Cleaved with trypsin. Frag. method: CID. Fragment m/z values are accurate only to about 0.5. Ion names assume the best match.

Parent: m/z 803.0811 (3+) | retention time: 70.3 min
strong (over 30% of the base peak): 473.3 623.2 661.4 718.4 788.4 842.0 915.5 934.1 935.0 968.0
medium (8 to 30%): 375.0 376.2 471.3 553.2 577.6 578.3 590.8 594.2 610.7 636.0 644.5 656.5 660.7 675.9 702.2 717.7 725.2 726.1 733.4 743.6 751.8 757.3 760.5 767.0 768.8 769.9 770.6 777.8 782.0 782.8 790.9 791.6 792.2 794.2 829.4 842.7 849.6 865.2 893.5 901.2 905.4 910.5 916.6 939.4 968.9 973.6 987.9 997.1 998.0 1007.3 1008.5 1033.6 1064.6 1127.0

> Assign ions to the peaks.
mz,ion
915.5,y11++
473.3,y2
661.4,y7++
842.0,y10++
968.0,b14++
718.4,y8++
791.6,y9++
725.2,b6
578.3,b5
997.1,y12++
910.5,b13++
594.2,b10++
726.1,b6 isotope

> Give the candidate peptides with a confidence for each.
{"IGDEYFTFITDC(cam)K(tmt)DPK(tmt)": "secure"}